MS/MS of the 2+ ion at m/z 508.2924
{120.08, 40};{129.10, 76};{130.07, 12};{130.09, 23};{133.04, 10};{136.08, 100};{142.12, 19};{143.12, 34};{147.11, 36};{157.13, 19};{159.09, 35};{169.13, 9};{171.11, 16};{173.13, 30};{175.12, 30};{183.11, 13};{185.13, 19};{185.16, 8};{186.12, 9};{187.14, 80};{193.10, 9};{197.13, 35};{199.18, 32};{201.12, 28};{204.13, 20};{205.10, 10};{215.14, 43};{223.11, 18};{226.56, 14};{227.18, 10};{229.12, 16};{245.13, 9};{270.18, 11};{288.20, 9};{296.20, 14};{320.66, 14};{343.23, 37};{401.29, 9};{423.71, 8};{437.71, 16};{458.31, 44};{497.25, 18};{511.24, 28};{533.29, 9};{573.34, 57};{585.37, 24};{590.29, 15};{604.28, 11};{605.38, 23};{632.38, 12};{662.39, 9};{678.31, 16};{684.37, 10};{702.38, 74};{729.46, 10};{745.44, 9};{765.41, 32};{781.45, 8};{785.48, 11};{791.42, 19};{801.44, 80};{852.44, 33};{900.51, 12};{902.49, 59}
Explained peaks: 175.12 (y1 +R), 288.20 (y2 +L), 401.29 (y3 +I), 458.31 (y4 +G), 573.34 (y5 +D), 702.38 (y6 +E), 801.44 (y7 +V), 902.49 (y8 +T), 215.14 (b2 +IT), 684.37 (y6-18), 197.13 (b2-18), 296.20 (b3-18), 187.14 (a2)
Interpretation: ITVEDGILR (moderate) / ITVEDGIIR (very low)

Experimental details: The sample comes from Fervidobacterium pennivorans DSM 9078. Sample conditions: strain: DSM 9078; genome: CP003260. Digestion was done with trypsin. The experiment used Orbitrap Exploris 480 as its mass spectrometer.